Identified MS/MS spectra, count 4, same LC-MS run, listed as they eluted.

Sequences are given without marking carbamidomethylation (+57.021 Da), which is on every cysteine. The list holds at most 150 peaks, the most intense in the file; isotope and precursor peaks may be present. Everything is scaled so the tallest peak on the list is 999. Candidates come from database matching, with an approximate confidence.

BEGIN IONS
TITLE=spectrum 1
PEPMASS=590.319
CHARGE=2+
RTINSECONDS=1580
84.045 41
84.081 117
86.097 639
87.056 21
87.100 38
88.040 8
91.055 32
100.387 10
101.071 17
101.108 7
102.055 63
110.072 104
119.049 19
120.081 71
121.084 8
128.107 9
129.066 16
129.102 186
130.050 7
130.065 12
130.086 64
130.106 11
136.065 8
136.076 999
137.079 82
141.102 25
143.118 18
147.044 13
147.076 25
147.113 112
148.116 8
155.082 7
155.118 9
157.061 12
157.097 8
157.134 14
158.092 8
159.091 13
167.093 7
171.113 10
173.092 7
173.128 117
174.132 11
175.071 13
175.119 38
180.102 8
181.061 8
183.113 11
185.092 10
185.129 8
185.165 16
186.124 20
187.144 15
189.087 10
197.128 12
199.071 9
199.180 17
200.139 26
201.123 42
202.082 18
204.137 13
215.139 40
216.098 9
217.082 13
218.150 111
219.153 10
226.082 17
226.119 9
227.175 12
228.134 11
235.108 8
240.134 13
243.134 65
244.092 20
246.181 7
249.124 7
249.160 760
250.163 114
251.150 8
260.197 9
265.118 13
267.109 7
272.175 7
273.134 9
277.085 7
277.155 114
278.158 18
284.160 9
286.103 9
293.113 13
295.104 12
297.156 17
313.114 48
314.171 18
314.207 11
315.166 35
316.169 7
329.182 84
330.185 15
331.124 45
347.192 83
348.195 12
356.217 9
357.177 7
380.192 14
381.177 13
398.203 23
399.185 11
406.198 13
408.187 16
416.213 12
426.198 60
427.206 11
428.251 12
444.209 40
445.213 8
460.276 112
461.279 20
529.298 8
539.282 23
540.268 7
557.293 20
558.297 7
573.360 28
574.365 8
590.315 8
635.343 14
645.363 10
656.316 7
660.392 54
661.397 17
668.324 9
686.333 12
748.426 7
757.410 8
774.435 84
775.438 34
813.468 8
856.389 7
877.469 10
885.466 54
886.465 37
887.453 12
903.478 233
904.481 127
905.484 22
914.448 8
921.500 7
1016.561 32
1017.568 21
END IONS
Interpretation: YIENSIIEAK
Confidence in the match: firm, 99%
Matched peaks: 84.045 E-H2O immonium, 84.081 K-NH3 immonium, 86.097 L/I immonium, 87.056 N immonium, 87.100 L/I immonium isotope, 101.108 K immonium, 102.055 E immonium, 129.102 y(1)-H2O+, 130.086 y(1)-NH3+, 136.076 Y immonium, 137.079 Y immonium isotope, 147.113 y(1)+, 148.116 y(1)+ isotope, 199.180 int(II-CO), 200.139 y(2)-H2O+, 201.123 y(2)-NH3+, 202.082 int(NS), 215.139 int(IE-CO), 216.098 int(EN-CO), 218.150 y(2)+, 219.153 y(2)+ isotope, 226.082 int(EN-H2O), 227.175 int(II), 243.134 int(IE), 244.092 int(EN), 249.160 a(2)+, 250.163 a(2)+ isotope, 277.155 b(2)+, 278.158 b(2)+ isotope, 297.156 int(NSI-H2O), 313.114 int(ENS-H2O), 314.171 int(IEA), 314.207 int(SII), 315.166 int(NSI), 316.169 int(NSI) isotope, 329.182 y(3)-H2O+, 330.185 y(3)-H2O+ isotope, 331.124 int(ENS), 347.192 y(3)+, 348.195 y(3)+ isotope, 356.217 int(IIE), 357.177 int(IEN), 406.198 b(3)+, 428.251 int(NSII), 444.209 int(IENS), 445.213 int(IENS) isotope, 460.276 y(4)+, 461.279 y(4)+ isotope, 573.360 y(5)+, 574.365 y(5)+ isotope, 590.315 precursor++, 660.392 y(6)+, 661.397 y(6)+ isotope, 757.410 y(7)-NH3+, 774.435 y(7)+, 775.438 y(7)+ isotope, 885.466 y(8)-H2O+, 886.465 y(8)-H2O+ isotope, 903.478 y(8)+, 904.481 y(8)+ isotope, 905.484 y(8)+ 2nd isotope, 1016.561 y(9)+, 1017.568 y(9)+ isotope

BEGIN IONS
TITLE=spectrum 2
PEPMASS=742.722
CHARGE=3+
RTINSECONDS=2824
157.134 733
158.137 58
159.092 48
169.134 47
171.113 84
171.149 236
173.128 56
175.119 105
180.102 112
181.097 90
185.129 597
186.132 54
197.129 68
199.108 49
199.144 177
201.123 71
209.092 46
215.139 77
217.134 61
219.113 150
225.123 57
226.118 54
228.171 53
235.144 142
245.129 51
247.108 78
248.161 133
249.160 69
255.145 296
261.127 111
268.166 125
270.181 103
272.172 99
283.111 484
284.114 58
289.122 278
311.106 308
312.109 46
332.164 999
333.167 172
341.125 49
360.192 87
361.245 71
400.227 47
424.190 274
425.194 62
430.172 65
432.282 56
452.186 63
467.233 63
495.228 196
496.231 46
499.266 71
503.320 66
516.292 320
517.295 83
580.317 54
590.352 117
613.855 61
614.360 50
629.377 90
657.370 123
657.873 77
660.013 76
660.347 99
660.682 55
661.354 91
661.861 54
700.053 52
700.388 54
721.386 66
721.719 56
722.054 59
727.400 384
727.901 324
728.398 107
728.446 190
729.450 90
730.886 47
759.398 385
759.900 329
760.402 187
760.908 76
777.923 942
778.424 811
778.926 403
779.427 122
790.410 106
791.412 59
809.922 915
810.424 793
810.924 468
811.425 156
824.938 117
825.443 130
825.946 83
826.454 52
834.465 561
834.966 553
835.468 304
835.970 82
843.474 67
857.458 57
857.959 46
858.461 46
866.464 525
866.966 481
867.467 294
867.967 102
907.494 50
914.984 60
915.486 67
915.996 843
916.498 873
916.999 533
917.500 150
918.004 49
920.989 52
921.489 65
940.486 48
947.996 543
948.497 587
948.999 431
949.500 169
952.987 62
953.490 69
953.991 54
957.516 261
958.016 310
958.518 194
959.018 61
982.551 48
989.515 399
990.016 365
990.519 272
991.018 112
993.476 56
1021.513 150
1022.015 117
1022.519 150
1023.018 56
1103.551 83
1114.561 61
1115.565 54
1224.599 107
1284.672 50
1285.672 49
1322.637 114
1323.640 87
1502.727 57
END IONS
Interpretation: AIM(+15.99)YITGM(+15.99)SNIRDVIPFPR
Confidence in the match: firm, 99%
Matched peaks: 157.134 a(2)+, 158.137 a(2)+ isotope, 175.119 y(1)+, 185.129 b(2)+, 186.132 b(2)+ isotope, 197.129 int(IT-H2O), 215.139 int(IT), 217.134 int(PF-CO), 245.129 int(PF), 255.145 y(2)-NH3+, 261.127 int(IM(+15.99)), 268.166 b(3)-CH4SO+, 272.172 y(2)+, 283.111 int(M(+15.99)Y-CO), 284.114 int(M(+15.99)Y-CO) isotope, 311.106 int(M(+15.99)Y), 312.109 int(M(+15.99)Y) isotope, 332.164 b(3)+, 333.167 b(3)+ isotope, 424.190 int(IM(+15.99)Y), 425.194 int(IM(+15.99)Y) isotope, 467.233 a(4)+, 495.228 b(4)+, 496.231 b(4)+ isotope, 499.266 y(4)-NH3+, 516.292 y(4)+, 517.295 y(4)+ isotope, 613.855 y(10)++, 614.360 y(10)++ isotope, 629.377 y(5)+, 657.370 y(11)++, 657.873 y(11)++ isotope, 721.386 precursor-CH4SO+++, 721.719 precursor-CH4SO+++ isotope, 722.054 precursor-CH4SO+++ 2nd isotope, 727.400 y(13)-CH4SO++, 727.901 y(13)-CH4SO++ isotope, 728.398 y(13)-CH4SO++ 2nd isotope, 728.446 y(6)+, 729.450 y(6)+ isotope, 730.886 y(12)++, 759.398 y(13)++, 759.900 y(13)++ isotope, 760.402 y(13)++ 2nd isotope, 760.908 y(13)++ 3rd isotope, 777.923 y(14)-CH4SO++, 778.424 y(14)-CH4SO++ isotope, 778.926 y(14)-CH4SO++ 2nd isotope, 779.427 y(14)-CH4SO++ 3rd isotope, 809.922 y(14)++, 810.424 y(14)++ isotope, 810.924 y(14)++ 2nd isotope, 811.425 y(14)++ 3rd isotope, 834.465 y(15)-CH4SO++, 834.966 y(15)-CH4SO++ isotope, 835.468 y(15)-CH4SO++ 2nd isotope, 835.970 y(15)-CH4SO++ 3rd isotope, 843.474 y(7)+, 857.458 y(15)-H2O++, 857.959 y(15)-H2O++ isotope, 858.461 y(15)-H2O++ 2nd isotope, 866.464 y(15)++, 866.966 y(15)++ isotope, 867.467 y(15)++ 2nd isotope, 867.967 y(15)++ 3rd isotope, 915.996 y(16)-CH4SO++, 916.498 y(16)-CH4SO++ isotope, 916.999 y(16)-CH4SO++ 2nd isotope, 917.500 y(16)-CH4SO++ 3rd isotope, 947.996 y(16)++, 948.497 y(16)++ isotope, 948.999 y(16)++ 2nd isotope, 949.500 y(16)++ 3rd isotope, 982.551 y(8)-NH3+, 989.515 y(17)-CH4SO++, 990.016 y(17)-CH4SO++ isotope, 990.519 y(17)-CH4SO++ 2nd isotope, 991.018 y(17)-CH4SO++ 3rd isotope, 1021.513 y(17)++, 1022.015 y(17)++ isotope, 1022.519 y(17)++ 2nd isotope, 1023.018 y(17)++ 3rd isotope

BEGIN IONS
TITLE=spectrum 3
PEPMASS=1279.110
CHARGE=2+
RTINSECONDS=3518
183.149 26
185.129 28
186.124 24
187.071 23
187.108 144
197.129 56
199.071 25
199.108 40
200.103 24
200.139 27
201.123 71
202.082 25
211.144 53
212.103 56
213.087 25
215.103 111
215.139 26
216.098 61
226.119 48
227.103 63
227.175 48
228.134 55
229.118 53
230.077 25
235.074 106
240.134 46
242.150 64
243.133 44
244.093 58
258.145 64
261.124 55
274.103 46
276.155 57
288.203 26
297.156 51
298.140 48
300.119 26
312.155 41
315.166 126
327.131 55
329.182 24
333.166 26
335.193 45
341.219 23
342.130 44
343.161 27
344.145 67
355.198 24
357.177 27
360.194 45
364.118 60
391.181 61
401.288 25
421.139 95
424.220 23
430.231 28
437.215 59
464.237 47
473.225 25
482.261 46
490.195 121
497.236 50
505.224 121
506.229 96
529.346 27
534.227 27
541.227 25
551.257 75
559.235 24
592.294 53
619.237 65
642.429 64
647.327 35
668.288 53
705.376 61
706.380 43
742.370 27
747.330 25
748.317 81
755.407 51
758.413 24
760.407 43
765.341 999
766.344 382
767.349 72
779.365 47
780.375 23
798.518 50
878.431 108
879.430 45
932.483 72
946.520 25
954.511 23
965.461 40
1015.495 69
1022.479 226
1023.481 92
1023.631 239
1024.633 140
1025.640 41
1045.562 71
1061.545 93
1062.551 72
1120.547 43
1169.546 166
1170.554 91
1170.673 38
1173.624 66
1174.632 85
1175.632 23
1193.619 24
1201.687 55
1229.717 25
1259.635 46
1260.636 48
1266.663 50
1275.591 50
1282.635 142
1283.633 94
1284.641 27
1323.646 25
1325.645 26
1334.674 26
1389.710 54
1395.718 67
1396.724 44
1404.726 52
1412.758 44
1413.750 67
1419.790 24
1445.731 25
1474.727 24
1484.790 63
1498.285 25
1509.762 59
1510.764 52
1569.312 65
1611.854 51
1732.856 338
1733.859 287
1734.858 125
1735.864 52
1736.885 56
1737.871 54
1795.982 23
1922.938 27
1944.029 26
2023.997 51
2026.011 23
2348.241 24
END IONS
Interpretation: M(+15.99)SEGITGENLNILFGSIPYNDEK
Confidence in the match: firm, 99%
Matched peaks: 235.074 b(2)+, 258.145 y(2)-H2O+, 274.103 int(SEG), 276.155 y(2)+, 300.119 b(3)-CH4SO+, 329.182 int(GITG), 341.219 int(LNI), 355.198 int(GSIP), 357.177 int(ENL), 364.118 b(3)+, 391.181 y(3)+, 421.139 b(4)+, 490.195 int(PYND), 505.224 y(4)+, 506.229 a(5)+, 534.227 b(5)+, 619.237 int(PYNDE), 668.288 y(5)+, 747.330 y(6)-H2O+, 748.317 y(6)-NH3+, 765.341 y(6)+, 766.344 y(6)+ isotope, 767.349 y(6)+ 2nd isotope, 878.431 y(7)+, 879.430 y(7)+ isotope, 965.461 y(8)+, 1022.479 y(9)+, 1023.481 y(9)+ isotope, 1169.546 y(10)+, 1170.554 y(10)+ isotope, 1275.591 b(12)+, 1282.635 y(11)+, 1283.633 y(11)+ isotope, 1284.641 y(11)+ 2nd isotope, 1395.718 y(12)+, 1396.724 y(12)+ isotope, 1509.762 y(13)+, 1510.764 y(13)+ isotope, 1922.938 y(17)+, 2023.997 y(18)+

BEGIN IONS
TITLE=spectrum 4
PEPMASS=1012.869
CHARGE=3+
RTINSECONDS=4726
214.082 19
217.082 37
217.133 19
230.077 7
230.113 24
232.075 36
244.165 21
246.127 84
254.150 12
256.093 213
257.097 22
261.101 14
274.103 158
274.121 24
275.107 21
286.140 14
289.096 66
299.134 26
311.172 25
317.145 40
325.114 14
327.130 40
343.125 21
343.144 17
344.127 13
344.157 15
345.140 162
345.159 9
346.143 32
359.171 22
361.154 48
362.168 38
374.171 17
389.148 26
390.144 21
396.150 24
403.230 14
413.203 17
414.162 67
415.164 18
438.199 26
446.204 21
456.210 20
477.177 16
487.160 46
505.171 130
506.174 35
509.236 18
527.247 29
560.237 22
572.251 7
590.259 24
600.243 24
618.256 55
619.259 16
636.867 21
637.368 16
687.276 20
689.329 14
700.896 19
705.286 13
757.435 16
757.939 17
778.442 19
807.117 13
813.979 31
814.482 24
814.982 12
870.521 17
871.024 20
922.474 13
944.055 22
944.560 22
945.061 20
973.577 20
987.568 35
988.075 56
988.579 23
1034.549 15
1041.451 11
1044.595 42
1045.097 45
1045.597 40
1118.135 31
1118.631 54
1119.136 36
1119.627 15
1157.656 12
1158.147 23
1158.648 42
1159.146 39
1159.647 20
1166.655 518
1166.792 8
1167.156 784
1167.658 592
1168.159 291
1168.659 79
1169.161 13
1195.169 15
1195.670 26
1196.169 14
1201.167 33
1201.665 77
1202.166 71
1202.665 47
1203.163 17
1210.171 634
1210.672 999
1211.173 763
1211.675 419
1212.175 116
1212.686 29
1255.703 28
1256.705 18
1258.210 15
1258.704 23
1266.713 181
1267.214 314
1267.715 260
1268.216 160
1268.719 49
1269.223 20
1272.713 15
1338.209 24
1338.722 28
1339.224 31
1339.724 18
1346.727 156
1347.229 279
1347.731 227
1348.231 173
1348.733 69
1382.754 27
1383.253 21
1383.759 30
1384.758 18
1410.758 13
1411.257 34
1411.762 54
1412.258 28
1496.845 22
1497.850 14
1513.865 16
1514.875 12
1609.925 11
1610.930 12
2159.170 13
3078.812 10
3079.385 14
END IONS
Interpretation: DTGACISPFNSFLLLQGLETLSLRVER
Confidence in the match: firm, 99%
Matched peaks: 217.082 b(2)+, 230.113 int(TGA), 232.075 int(AC), 246.127 int(CI-CO), 256.093 b(3)-H2O+, 257.097 b(3)-H2O+ isotope, 274.103 b(3)+, 274.121 int(CI), 275.107 b(3)+ isotope, 289.096 int(GAC), 317.145 a(4)+, 327.130 b(4)-H2O+, 343.144 int(CIS-H2O), 345.140 b(4)+, 345.159 int(ACI), 346.143 b(4)+ isotope, 359.171 int(PFN), 361.154 int(CIS), 390.144 int(TGAC), 403.230 y(3)+, 446.204 int(SPFN), 477.177 a(5)+, 487.160 b(5)-H2O+, 505.171 b(5)+, 506.174 b(5)+ isotope, 590.259 a(6)+, 600.243 b(6)-H2O+, 618.256 b(6)+, 619.259 b(6)+ isotope, 636.867 y(11)++, 637.368 y(11)++ isotope, 687.276 b(7)-H2O+, 700.896 y(12)++, 705.286 b(7)+, 757.435 y(13)++, 757.939 y(13)++ isotope, 813.979 y(14)++, 814.482 y(14)++ isotope, 814.982 y(14)++ 2nd isotope, 870.521 y(15)++, 871.024 y(15)++ isotope, 944.055 y(16)++, 944.560 y(16)++ isotope, 945.061 y(16)++ 2nd isotope, 973.577 y(8)+, 987.568 y(17)++, 988.075 y(17)++ isotope, 988.579 y(17)++ 2nd isotope, 1044.595 y(18)++, 1045.097 y(18)++ isotope, 1045.597 y(18)++ 2nd isotope, 1118.135 y(19)++, 1118.631 y(19)++ isotope, 1119.136 y(19)++ 2nd isotope, 1157.656 y(20)-H2O++, 1158.147 y(20)-NH3++, 1158.648 y(20)-NH3++ isotope, 1159.146 y(20)-NH3++ 2nd isotope, 1159.647 y(20)-NH3++ 3rd isotope, 1166.655 y(20)++, 1167.156 y(20)++ isotope, 1167.658 y(20)++ 2nd isotope, 1168.159 y(20)++ 3rd isotope, 1201.167 y(21)-H2O++, 1201.665 y(21)-NH3++, 1202.166 y(21)-NH3++ isotope, 1202.665 y(21)-NH3++ 2nd isotope, 1203.163 y(21)-NH3++ 3rd isotope, 1210.171 y(21)++, 1210.672 y(21)++ isotope, 1211.173 y(21)++ 2nd isotope, 1211.675 y(21)++ 3rd isotope, 1255.703 y(11)-NH3+, 1256.705 y(11)-NH3+ isotope, 1258.210 y(22)-NH3++, 1258.704 y(22)-NH3++ isotope, 1266.713 y(22)++, 1267.214 y(22)++ isotope, 1267.715 y(22)++ 2nd isotope, 1268.216 y(22)++ 3rd isotope, 1338.209 y(23)-NH3++, 1338.722 y(23)-NH3++ isotope, 1339.224 y(23)-NH3++ 2nd isotope, 1339.724 y(23)-NH3++ 3rd isotope, 1346.727 y(23)++, 1347.229 y(23)++ isotope, 1347.731 y(23)++ 2nd isotope, 1348.231 y(23)++ 3rd isotope, 1410.758 y(25)++, 1411.257 y(25)++ isotope, 1411.762 y(25)++ 2nd isotope, 1412.258 y(25)++ 3rd isotope, 1496.845 y(13)-NH3+, 1497.850 y(13)-NH3+ isotope, 1513.865 y(13)+, 1514.875 y(13)+ isotope, 1609.925 y(14)-NH3+, 1610.930 y(14)-NH3+ isotope

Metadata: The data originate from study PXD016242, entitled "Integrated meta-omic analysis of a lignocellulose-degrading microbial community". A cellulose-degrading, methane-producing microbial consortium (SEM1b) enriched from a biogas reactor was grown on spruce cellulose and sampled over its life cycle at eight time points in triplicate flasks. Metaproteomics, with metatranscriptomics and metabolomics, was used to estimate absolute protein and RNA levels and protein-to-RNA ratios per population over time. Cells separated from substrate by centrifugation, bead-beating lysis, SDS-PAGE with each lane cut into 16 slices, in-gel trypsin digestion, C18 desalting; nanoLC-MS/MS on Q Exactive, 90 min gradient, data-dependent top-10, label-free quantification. The sample: organism: SEM1b microbial consortium (Ruminiclostridium thermocellum, Coprothermobacter proteolyticus, Methanothermobacter thermautotrophicus and others); material: cells from culture; medium: spruce cellulose medium; time: 23 h. Cleaved with trypsin. Instrument: Q Exactive (fragmentation by HCD).